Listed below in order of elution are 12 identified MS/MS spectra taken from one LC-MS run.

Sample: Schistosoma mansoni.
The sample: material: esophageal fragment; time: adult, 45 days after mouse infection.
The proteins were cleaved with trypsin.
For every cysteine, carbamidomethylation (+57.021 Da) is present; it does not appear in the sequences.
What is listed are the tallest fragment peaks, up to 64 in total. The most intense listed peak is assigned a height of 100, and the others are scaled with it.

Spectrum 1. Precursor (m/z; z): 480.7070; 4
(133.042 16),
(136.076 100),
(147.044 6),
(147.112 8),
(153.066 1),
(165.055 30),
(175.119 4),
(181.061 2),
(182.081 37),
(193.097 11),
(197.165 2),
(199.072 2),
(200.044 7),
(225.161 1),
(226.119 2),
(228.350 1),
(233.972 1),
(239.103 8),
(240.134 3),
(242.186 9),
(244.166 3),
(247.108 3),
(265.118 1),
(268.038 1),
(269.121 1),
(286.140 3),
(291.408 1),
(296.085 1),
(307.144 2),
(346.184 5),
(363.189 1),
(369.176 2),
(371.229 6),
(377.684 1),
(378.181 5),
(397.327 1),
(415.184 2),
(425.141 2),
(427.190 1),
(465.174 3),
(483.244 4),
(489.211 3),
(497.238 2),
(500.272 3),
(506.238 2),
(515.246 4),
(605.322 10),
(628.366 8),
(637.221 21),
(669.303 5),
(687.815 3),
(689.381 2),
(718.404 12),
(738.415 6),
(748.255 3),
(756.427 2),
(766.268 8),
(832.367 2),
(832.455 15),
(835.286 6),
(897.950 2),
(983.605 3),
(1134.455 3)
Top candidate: LKEEKQPDHDGDECGY
ID confidence: 90%
Elemental formula: C79H118N22O32S; Monoisotopic mass: 1918.8003 Da; Bonds covered: 7 of 15
Fragment annotation: y1+ (182.08), y2+ (239.10), b2+ (242.19), b3+ (371.23), b4+ (500.27), b5+ (628.37), b6+ (756.43), b2-NH3+ (225.16), b4-NH3+ (483.24), b6-H2O+ (738.42), b12-H2O++ (687.82), int. QP (226.12), int. DHDG (425.14), int. PDHD (465.17), int. EEKQ (515.25), int. PDHDGD (637.22), C(cam) immonium (133.04), Y immonium (136.08)

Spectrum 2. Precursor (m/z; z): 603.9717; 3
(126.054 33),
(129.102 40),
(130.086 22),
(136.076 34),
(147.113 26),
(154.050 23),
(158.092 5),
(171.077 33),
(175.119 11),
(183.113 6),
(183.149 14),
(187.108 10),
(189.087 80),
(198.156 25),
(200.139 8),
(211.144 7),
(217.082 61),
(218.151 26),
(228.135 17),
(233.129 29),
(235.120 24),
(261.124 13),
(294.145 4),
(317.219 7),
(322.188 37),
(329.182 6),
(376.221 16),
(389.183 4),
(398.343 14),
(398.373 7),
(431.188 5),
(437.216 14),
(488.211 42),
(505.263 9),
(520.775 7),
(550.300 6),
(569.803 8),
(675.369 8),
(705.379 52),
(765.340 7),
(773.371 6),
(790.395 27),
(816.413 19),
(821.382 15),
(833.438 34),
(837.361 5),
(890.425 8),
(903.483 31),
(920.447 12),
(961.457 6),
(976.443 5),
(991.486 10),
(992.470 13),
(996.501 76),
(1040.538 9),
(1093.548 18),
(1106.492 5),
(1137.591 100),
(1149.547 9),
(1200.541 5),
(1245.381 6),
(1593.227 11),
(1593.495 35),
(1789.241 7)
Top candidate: SELNTQPHIDTEQVAK
ID confidence: 99%
Elemental formula: C76H124N22O29; Monoisotopic mass: 1808.8905 Da; Bonds covered: 9 of 15
Fragment annotation: y1+ (147.11), y2+ (218.15), y3+ (317.22), y6+ (675.37), y7+ (790.40), y8+ (903.48), y9+ (1040.54), y9++ (520.78), y10+ (1137.59), b2+ (217.08), y1-H2O+ (129.10), y1-NH3+ (130.09), y2-H2O+ (200.14), y6-H2O++ (329.18), y7-NH3+ (773.37), a2+ (189.09)

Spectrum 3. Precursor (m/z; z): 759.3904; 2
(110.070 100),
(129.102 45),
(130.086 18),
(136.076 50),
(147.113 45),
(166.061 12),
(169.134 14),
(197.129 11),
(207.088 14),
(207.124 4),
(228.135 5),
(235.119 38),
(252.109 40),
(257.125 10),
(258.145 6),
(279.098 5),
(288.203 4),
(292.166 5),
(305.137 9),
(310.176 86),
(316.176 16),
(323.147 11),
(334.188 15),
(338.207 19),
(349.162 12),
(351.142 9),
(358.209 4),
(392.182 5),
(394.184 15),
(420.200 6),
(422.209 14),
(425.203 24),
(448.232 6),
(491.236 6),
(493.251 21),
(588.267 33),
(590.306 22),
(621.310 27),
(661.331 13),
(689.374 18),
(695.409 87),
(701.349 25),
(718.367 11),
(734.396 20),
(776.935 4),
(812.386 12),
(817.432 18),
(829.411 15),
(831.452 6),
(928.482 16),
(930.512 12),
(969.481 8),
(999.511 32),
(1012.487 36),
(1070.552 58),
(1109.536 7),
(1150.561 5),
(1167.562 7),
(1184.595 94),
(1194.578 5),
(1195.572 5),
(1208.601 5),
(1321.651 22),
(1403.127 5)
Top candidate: VPHNAAVQIYDYK
ID confidence: 99%
Elemental formula: C70H104N18O20; Monoisotopic mass: 1516.7674 Da; Bonds covered: 11 of 12
Fragment annotation: y1+ (147.11), y2+ (310.18), y3+ (425.20), y4+ (588.27), y5+ (701.35), y6+ (829.41), y7+ (928.48), y8+ (999.51), y9+ (1070.55), y10+ (1184.60), y11+ (1321.65), y11++ (661.33), b2+ (197.13), b3+ (334.19), b4+ (448.23), b6+ (590.31), b7+ (689.37), b8+ (817.43), b9+ (930.51), b11+ (1208.60), y1-H2O+ (129.10), y1-NH3+ (130.09), y2-H2O+ (292.17), y6-NH3+ (812.39), y10-NH3+ (1167.56), b3-H2O+ (316.18), a2+ (169.13), int. PH-CO (207.12), int. VQ (228.14), int. PH (235.12), int. HN (252.11), int. NAA (257.13), int. YD (279.10), int. HNA (323.15), int. PHN (349.16), int. IYD (392.18), int. HNAA (394.18), int. PHNA (420.20), int. PHNAA (491.24), H immonium (110.07), Y immonium (136.08)

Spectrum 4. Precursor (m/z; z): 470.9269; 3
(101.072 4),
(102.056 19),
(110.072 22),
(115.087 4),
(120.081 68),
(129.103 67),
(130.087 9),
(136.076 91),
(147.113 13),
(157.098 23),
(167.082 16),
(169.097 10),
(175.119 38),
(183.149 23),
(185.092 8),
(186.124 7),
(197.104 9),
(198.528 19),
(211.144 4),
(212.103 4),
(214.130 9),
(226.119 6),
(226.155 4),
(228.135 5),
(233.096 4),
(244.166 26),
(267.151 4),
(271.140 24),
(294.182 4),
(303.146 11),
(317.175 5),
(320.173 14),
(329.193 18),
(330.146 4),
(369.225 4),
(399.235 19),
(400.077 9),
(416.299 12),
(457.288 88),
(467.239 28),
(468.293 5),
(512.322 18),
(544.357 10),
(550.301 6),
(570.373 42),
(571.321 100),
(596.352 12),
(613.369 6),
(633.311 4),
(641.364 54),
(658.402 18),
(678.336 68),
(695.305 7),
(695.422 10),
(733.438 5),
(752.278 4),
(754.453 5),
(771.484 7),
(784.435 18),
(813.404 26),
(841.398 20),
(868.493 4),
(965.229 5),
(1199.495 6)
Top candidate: YRFPNYIGRPK
ID confidence: 99%
Elemental formula: C67H99N19O15; Monoisotopic mass: 1409.7568 Da; Bonds covered: 7 of 10
Fragment annotation: y1+ (147.11), y2+ (244.17), y4+ (457.29), y5+ (570.37), y6+ (733.44), b2+ (320.17), b3+ (467.24), b5+ (678.34), b6+ (841.40), y1-H2O+ (129.10), y1-NH3+ (130.09), y2-H2O+ (226.16), b2-NH3+ (303.15), a6+ (813.40), F immonium (120.08), Y immonium (136.08)

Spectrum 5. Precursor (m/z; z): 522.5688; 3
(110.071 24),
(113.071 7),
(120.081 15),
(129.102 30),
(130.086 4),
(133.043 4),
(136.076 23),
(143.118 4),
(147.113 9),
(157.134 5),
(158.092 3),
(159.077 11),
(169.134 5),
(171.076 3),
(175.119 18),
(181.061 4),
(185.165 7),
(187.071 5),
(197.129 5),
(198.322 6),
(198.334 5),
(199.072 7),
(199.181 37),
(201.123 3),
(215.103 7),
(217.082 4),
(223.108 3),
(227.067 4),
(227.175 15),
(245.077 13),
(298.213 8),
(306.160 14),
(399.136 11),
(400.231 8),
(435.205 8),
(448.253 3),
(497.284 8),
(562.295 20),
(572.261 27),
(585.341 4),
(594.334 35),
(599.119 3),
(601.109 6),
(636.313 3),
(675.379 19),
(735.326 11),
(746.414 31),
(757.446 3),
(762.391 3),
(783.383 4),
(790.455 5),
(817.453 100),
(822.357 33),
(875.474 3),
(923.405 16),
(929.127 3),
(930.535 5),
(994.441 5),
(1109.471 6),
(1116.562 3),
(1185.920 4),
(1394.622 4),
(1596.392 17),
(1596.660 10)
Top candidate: EDLVDATSYHEMR
ID confidence: 99%
Elemental formula: C65H100N18O25S; Monoisotopic mass: 1564.6828 Da; Bonds covered: 10 of 12
Fragment annotation: y1+ (175.12), y2+ (306.16), y3+ (435.21), y5+ (735.33), y6+ (822.36), y7+ (923.41), y9+ (1109.47), b2+ (245.08), b5+ (572.26), b9+ (994.44), y1-NH3+ (158.09), b2-H2O+ (227.07), a2+ (217.08), H immonium (110.07), Y immonium (136.08)

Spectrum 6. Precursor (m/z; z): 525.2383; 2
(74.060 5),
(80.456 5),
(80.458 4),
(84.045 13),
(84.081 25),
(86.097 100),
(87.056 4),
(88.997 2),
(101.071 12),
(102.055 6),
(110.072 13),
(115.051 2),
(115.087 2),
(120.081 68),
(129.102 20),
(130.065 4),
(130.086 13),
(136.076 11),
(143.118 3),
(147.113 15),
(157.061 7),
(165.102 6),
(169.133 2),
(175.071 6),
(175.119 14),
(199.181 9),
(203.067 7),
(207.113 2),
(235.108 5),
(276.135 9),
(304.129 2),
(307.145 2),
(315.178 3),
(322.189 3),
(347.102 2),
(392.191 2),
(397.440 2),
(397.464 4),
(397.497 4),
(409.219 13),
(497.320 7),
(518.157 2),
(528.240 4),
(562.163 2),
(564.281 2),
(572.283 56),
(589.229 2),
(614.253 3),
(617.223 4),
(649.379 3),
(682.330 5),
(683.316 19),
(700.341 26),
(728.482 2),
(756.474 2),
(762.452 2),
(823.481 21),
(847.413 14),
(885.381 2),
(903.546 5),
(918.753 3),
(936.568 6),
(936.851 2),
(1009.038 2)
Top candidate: SDFQYSFR
ID confidence: 99%
Elemental formula: C48H64N12O15; Monoisotopic mass: 1048.4614 Da; Bonds covered: 6 of 7
Fragment annotation: y1+ (175.12), y2+ (322.19), y3+ (409.22), y4+ (572.28), y5+ (700.34), y6+ (847.41), b2+ (203.07), y3-NH3+ (392.19), y5-H2O+ (682.33), y5-NH3+ (683.32), a2+ (175.07), Q-NH3 immonium (84.05), Q immonium (101.07), F immonium (120.08), Y immonium (136.08)

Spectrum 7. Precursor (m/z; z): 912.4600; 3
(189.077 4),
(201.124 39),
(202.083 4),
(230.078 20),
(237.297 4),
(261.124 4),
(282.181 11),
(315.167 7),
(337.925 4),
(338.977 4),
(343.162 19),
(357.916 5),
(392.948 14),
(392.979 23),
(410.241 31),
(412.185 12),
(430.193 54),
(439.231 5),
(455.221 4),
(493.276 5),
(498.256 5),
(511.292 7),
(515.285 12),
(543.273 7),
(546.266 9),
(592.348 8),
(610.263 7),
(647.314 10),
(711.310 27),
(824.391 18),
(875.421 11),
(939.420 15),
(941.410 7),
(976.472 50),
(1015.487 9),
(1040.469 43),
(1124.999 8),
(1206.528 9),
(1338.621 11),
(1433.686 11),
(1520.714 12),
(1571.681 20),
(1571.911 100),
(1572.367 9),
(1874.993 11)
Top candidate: SINDIPAIQTVSSAANLTDITSSNM[+15.9949]R
ID confidence: 90%
Elemental formula: C112H191N33O44S; Monoisotopic mass: 2734.3443 Da; Bonds covered: 10 of 25
Fragment annotation: y5+ (610.26), y6+ (711.31), y7+ (824.39), y8+ (939.42), y9+ (1040.47), y12+ (1338.62), b2+ (201.12), b3+ (315.17), b4+ (430.19), b5+ (543.27), y5-CH4SO+ (546.27), y6-CH4SO+ (647.31), y8-CH4SO+ (875.42), y9-CH4SO+ (976.47), b4-H2O+ (412.19), a5+ (515.29), int. IPA (282.18), int. IND (343.16), int. PAIQ (410.24), int. PAIQT (511.29)

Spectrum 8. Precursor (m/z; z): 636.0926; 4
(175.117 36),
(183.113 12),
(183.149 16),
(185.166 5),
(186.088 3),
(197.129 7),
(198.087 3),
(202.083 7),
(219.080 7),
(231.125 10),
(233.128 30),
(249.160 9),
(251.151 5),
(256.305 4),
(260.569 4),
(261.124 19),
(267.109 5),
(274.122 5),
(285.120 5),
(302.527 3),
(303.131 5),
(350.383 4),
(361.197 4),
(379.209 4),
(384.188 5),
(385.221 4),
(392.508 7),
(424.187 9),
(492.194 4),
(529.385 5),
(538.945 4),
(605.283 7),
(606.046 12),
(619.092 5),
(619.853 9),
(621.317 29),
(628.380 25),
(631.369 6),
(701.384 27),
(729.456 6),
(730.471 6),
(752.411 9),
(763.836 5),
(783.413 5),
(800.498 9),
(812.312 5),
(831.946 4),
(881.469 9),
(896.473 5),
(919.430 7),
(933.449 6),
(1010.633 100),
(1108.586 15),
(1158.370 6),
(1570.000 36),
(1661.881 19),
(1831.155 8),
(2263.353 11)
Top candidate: [-17.0265]-QVYKHLQPYYIINSYGLFRR
ID confidence: 90%
Elemental formula: C122H177N31O29; Monoisotopic mass: 2540.3328 Da; Bonds covered: 5 of 19
Fragment annotation: y1+ (175.12), y10++ (619.85), y11++ (701.38), y13+ (1661.88), b6+ (752.41), y5-NH3+ (631.37), y7-NH3+ (881.47), y9-NH3+ (1108.59), b5-H2O+ (621.32), a2+ (183.11), int. HLQ (379.21), int. PYY (424.19)

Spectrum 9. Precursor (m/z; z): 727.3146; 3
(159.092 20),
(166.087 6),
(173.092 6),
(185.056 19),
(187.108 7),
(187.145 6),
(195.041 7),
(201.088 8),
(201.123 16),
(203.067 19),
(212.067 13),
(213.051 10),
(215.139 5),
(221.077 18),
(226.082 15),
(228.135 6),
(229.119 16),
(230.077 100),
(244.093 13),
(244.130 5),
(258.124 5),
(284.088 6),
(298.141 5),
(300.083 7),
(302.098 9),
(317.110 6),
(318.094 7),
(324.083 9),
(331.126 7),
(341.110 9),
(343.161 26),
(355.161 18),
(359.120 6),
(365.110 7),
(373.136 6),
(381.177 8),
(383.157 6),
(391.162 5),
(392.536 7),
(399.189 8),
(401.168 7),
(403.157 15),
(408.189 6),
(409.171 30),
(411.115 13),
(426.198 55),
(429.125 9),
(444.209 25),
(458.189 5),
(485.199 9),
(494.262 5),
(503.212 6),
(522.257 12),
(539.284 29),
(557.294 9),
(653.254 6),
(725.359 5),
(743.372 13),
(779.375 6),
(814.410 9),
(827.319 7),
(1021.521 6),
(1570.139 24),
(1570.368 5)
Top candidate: DNLTLWASDQTAEGDVENDS
ID confidence: 90%
Elemental formula: C89H134N24O40; Monoisotopic mass: 2178.9189 Da; Bonds covered: 7 of 19
Fragment annotation: y2+ (221.08), b2+ (230.08), b3+ (343.16), b4+ (444.21), b5+ (557.29), b6+ (743.37), b7+ (814.41), y2-H2O+ (203.07), y3-H2O+ (317.11), y3-NH3+ (318.09), b2-H2O+ (212.07), b2-NH3+ (213.05), b4-H2O+ (426.20), b5-H2O+ (539.28), b6-H2O+ (725.36), int. TA (173.09), int. LT-CO (187.15), int. AE (201.09), int. VE-CO (201.12), int. LT (215.14), int. NL (228.14), int. VE (229.12), int. DQ (244.09), int. WA (258.12), int. EGD-H2O (284.09), int. EGD (302.10), int. SDQ (331.13), int. END-H2O (341.11), int. END (359.12), int. AEGD (373.14), int. EGDV (401.17), int. DVEN (458.19), W immonium (159.09)

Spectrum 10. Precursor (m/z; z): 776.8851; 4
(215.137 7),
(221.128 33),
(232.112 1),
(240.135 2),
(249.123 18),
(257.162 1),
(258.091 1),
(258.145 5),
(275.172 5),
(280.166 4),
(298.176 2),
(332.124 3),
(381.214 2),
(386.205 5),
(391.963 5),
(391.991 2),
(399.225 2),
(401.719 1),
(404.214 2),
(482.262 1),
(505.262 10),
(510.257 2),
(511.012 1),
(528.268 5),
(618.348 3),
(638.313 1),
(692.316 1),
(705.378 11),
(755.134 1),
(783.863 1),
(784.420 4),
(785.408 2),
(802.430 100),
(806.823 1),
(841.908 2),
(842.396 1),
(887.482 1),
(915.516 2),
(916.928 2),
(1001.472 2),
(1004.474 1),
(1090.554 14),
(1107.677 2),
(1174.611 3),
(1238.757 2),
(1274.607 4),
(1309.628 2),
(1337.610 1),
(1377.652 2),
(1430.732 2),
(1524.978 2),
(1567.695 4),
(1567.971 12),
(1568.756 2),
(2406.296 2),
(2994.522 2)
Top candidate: TFMGSVSDYVIHHANTAVCVIPSITEQK
ID confidence: 90%
Elemental formula: C136H214N36O43S2; Monoisotopic mass: 3103.5107 Da; Bonds covered: 10 of 27
Fragment annotation: y2+ (275.17), y3+ (404.21), y4+ (505.26), y5+ (618.35), y6+ (705.38), y7+ (802.43), y7++ (401.72), y8+ (915.52), y10+ (1174.61), b2+ (249.12), b12+ (1337.61), y2-H2O+ (257.16), y2-NH3+ (258.15), y3-H2O+ (386.21), y7-H2O+ (784.42), y7-NH3+ (785.41), a2+ (221.13), a12+ (1309.63), int. IT (215.14), int. IPS-H2O (280.17), int. IPS (298.18), int. PSIT (399.23), int. PSITE (528.27)

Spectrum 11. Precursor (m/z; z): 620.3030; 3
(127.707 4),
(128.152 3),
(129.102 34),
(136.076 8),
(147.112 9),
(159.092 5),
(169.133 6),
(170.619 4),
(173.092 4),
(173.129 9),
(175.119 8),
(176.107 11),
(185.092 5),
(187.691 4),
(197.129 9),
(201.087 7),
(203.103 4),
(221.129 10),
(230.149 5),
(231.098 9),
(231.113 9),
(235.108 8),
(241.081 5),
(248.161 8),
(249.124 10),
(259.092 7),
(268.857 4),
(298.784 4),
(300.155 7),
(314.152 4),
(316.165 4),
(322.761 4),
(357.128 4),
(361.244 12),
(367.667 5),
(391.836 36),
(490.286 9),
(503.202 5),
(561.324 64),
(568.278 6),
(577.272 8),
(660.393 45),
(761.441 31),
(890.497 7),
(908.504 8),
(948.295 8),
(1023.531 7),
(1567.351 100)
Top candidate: FTTEEEVDFTVAELTK
ID confidence: 99%
Elemental formula: C83H127N17O31; Monoisotopic mass: 1857.8884 Da; Bonds covered: 10 of 15
Fragment annotation: y1+ (147.11), y2+ (248.16), y3+ (361.24), y4+ (490.29), y5+ (561.32), y6+ (660.39), y7+ (761.44), y8+ (908.50), y9+ (1023.53), b2+ (249.12), y1-H2O+ (129.10), y2-H2O+ (230.15), y8-H2O+ (890.50), b2-H2O+ (231.11), a2+ (221.13), int. AE-CO (173.09), int. TT-H2O (185.09), int. AE (201.09), int. TT (203.10), int. TE (231.10), int. EE-H2O (241.08), int. EE (259.09), int. VAE (300.16)

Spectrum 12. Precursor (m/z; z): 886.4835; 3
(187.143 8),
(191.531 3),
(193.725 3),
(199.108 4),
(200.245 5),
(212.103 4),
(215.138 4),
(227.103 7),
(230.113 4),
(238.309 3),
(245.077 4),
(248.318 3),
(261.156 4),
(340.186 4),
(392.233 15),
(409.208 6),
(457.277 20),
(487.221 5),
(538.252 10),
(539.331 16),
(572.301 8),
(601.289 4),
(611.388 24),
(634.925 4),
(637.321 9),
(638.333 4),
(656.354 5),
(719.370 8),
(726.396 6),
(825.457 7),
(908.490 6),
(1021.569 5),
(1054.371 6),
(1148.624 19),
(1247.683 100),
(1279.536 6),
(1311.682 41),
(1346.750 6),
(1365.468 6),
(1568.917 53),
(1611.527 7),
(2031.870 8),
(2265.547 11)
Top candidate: AALNKLPPVDEVVPEIM[+15.9949]VAYFGLR
ID confidence: 90%
Elemental formula: C123H197N29O34S; Monoisotopic mass: 2656.4298 Da; Bonds covered: 6 of 23
Fragment annotation: y6+ (726.40), y7+ (825.46), y11+ (1311.68), y11++ (656.35), b6+ (611.39), b11+ (1148.62), b12+ (1247.68), b13+ (1346.75), y5-NH3+ (638.33), b17-NH3++ (908.49), int. PE-CO (199.11), int. PE (227.10), int. DE (245.08), int. PEI (340.19), int. PPVD (409.21), int. PEIM[+15.9949] (487.22), int. PPVDE (538.25), int. PPVDEV (637.32)